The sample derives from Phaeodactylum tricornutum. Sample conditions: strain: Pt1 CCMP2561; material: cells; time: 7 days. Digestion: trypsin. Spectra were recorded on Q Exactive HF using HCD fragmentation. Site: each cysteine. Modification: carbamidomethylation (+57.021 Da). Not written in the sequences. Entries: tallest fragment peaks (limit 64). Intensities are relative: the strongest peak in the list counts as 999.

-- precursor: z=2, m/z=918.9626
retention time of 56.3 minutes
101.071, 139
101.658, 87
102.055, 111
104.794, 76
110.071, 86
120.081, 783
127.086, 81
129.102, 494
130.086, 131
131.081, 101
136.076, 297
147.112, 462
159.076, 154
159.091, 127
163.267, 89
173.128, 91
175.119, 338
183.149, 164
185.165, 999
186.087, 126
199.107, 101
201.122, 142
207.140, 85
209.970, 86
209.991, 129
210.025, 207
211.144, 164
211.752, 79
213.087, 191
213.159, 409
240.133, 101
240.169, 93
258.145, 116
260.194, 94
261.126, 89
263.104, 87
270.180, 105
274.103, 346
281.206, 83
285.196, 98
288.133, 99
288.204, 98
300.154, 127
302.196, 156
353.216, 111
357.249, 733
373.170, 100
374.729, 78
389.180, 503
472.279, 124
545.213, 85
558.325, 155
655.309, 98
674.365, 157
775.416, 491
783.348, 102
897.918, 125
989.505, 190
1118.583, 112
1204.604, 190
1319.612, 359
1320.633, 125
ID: IVGTFDSQDVTTTDPIK [99%]
Modifications: none
Elemental formula: C80H129N19O30
Mass error: -2.5 ppm
Intensity explained: 60%
Bond coverage: 11 of 16
Organism: Phaeodactylum tricornutum
Order not fixed by the main ion series: I1-V2, T4-F5, S7-Q8, D9-V10
Peak identities: a2 = 185.17; imm. F = 120.08; y3 = 357.25; y1-H2O = 129.10; y7 = 775.42; y1 = 147.11; b2 = 213.16; y12 = 1319.61; int DP = 213.09; y9 = 989.51; y11 = 1204.60; int PI-CO = 183.15; int PI = 211.14; y6 = 674.37; int GT = 159.08; int VT = 201.12; imm. Q = 101.07; y1-NH3 = 130.09; y4 = 472.28; int VGT = 258.15; b4-H2O = 353.22; b3 = 270.18; int VGT-H2O = 240.13; int GT-CO = 131.08; y2 = 260.19; int VT-CO = 173.13; int FD = 263.10